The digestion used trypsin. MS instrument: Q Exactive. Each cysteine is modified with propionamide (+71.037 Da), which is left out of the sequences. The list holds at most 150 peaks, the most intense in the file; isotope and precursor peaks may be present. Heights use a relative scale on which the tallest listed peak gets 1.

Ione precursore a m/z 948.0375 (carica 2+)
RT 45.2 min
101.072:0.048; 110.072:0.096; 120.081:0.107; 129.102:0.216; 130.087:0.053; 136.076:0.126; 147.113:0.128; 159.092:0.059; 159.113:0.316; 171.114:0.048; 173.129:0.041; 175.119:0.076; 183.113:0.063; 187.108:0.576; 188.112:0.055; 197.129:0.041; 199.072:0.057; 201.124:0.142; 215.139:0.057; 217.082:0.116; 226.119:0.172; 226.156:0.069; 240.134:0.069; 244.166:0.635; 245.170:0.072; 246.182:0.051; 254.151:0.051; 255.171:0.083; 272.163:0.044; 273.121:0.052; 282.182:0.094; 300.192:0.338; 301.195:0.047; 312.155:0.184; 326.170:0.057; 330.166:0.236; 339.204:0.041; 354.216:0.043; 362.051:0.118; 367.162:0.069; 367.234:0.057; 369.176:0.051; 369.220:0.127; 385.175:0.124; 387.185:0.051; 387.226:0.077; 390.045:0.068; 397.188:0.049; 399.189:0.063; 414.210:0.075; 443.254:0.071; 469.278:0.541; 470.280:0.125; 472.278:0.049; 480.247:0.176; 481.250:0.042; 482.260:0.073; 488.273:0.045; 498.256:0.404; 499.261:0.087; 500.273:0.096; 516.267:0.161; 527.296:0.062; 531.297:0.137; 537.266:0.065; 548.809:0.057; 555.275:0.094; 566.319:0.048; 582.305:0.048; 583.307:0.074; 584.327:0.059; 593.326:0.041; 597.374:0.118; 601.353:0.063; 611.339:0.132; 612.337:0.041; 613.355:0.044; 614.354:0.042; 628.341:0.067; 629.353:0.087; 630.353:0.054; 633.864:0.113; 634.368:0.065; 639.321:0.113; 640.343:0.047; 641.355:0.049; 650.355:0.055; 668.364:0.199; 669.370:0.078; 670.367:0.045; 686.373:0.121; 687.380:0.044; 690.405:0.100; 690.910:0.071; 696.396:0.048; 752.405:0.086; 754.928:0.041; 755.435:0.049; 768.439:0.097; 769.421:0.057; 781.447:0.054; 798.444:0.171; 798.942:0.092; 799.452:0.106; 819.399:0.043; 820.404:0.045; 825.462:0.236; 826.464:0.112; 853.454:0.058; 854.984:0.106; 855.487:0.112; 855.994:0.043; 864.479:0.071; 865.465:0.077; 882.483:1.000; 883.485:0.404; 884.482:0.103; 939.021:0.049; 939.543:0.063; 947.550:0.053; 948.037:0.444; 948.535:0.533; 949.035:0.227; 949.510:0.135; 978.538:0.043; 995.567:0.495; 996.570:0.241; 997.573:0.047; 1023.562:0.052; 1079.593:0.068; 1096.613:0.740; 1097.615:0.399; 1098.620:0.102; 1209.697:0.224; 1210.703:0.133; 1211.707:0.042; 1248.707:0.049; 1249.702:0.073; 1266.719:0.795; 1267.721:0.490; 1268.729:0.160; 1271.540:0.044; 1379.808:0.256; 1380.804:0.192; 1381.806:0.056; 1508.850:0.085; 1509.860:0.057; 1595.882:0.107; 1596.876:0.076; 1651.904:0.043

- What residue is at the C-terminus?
  Lysine, K.

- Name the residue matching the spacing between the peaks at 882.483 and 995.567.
  Measured gap 113.084 versus residue mass 113.084: a match to leucine or isoleucine (L/I).

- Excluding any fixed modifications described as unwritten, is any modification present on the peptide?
  No modification to report.

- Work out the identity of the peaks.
  y1 at 147.113, y2 at 244.166, y4 at 469.278, y5 at 597.374, y7 at 768.439, y8 at 825.462, y9 at 882.483, y10 at 995.567, y11 at 1096.613, y11 2+ at 548.809, y12 at 1209.697, y13 at 1266.719, y13 2+ at 633.864, y14 at 1379.808, y14 2+ at 690.405, y15 at 1508.850, y15 2+ at 754.928, y16 at 1595.882, y16 2+ at 798.444, y17 2+ at 854.984, b2 at 187.108, b3 at 300.192, b4 at 387.226, b5 at 516.267, b6 at 629.353, b7 at 686.373, b17 at 1651.904, y1-H2O at 129.102, y1-NH3 at 130.087, y2-H2O at 226.156, y3-H2O at 354.216, y10-NH3 at 978.538, y11-NH3 at 1079.593, y13-H2O at 1248.707, y13-NH3 at 1249.702, b3-H2O at 282.182, b5-H2O at 498.256, b6-H2O at 611.339, b7-H2O at 668.364, b8-H2O at 781.447, a2 at 159.113, a5 at 488.273, a6 at 601.353, parent 2+ at 948.037, internal LG at 171.114, internal LS-CO at 173.129, internal LS-H2O at 183.113, internal LT-H2O at 197.129, internal SE-H2O at 199.072, internal LS at 201.124, internal LT at 215.139, internal SE at 217.082, internal PQ at 226.119, internal GLT-H2O at 254.151, internal GLT at 272.163, internal LSE-H2O at 312.155, internal LSE at 330.166, internal SELG at 387.185, internal LSEL at 443.254, imm Q at 101.072, b2 isotope at 188.112, y2 isotope at 245.170, b3 isotope at 301.195, y4 isotope at 470.280, b5-H2O isotope at 499.261, b6-H2O isotope at 612.337, b6 isotope at 630.353, y13 2+ isotope at 634.368, b7-H2O isotope at 669.370, b7-H2O 2nd isotope at 670.367, b7 isotope at 687.380, y14 2+ isotope at 690.910, y15 2+ isotope at 755.435, y16 2+ isotope at 798.942, y8 isotope at 826.464, y17 2+ isotope at 855.487, y17 2+ 2nd isotope at 855.994, y9 isotope at 883.485, y9 2nd isotope at 884.482, parent 2+ isotope at 948.535, parent 2+ 2nd isotope at 949.035, y10 isotope at 996.570, y10 2nd isotope at 997.573, y11 isotope at 1097.615, y11 2nd isotope at 1098.620, y12 isotope at 1210.703, y12 2nd isotope at 1211.707, y13 isotope at 1267.721, y13 2nd isotope at 1268.729, y14 isotope at 1380.804, y14 2nd isotope at 1381.806, y15 isotope at 1509.860, y16 isotope at 1596.876

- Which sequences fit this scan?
  SVLSELGLTLGGGNKPQPK - very strong, 99%

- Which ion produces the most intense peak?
  Ion: y9. m/z: 882.483. Corresponds to the last 9 residues (GGGNKPQPK), charge 1+.

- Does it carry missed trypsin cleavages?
  None were missed.